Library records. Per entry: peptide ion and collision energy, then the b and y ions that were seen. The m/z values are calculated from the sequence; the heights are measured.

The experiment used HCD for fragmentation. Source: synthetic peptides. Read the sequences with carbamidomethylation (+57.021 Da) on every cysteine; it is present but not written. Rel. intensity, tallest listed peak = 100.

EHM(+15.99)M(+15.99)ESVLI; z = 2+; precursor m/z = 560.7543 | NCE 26
132.10 / 30.0% "y1"
245.19 / 60.0% "y2"
389.13 / 8.0% "b6(2+)"
414.14 / 2.0% "b3"
438.66 / 15.0% "b7(2+)"
495.21 / 8.0% "b8(2+)"
560.33 / 7.0% "y5"
561.18 / 2.0% "b4"
690.22 / 9.0% "b5"
777.25 / 19.0% "b6"
876.32 / 100.0% "b7"
989.41 / 40.0% "b8"

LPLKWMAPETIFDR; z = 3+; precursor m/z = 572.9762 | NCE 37
175.12 / 52.0% "y1"
211.14 / 23.0% "b2"
290.15 / 8.0% "y2"
324.23 / 4.0% "b3"
437.21 / 55.0% "y3"
439.22 / 27.0% "y7(2+)"
452.32 / 4.0% "b4"
469.27 / 2.0% "b8(2+)"
550.30 / 36.0% "y4"
638.40 / 5.0% "b5"
651.35 / 100.0% "y5"
697.35 / 2.0% "y11(2+)"
769.44 / 9.0% "b6"
780.39 / 57.0% "y6"
840.48 / 21.0% "b7"
877.44 / 99.0% "y7"
948.48 / 19.0% "y8"
1079.52 / 14.0% "y9"
1265.60 / 17.0% "y10"
1393.69 / 1.0% "y11"

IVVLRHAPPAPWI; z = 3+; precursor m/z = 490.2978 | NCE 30
132.10 / 29.0% "y1"
213.16 / 8.0% "b2"
312.23 / 2.0% "b3"
318.18 / 4.0% "y2"
359.74 / 2.0% "b6(2+)"
395.26 / 14.0% "b7(2+)"
415.23 / 5.0% "y3"
443.78 / 34.0% "b8(2+)"
492.31 / 7.0% "b9(2+)"
527.83 / 100.0% "b10(2+)"
576.36 / 13.0% "b11(2+)"
581.41 / 2.0% "b5"
669.40 / 6.0% "b12(2+)"
680.38 / 2.0% "y6"
718.47 / 3.0% "b6"
789.51 / 27.0% "b7"
886.56 / 1.0% "b8"
1054.65 / 12.0% "b10"

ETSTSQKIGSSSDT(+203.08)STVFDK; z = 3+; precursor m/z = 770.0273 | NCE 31
147.11 / 25.0% "y1"
231.10 / 15.0% "b2"
262.14 / 47.0% "y2"
409.21 / 100.0% "y3"
508.28 / 41.0% "y4"
609.32 / 19.0% "y5"
634.27 / 10.0% "b6"
654.80 / 6.0% "b13(2+)"
696.36 / 35.0% "y6"
762.36 / 21.0% "b7"
875.45 / 75.0% "b8"
932.47 / 19.0% "b9"
1039.49 / 8.0% "y18(2+)"
1308.59 / 17.0% "b13"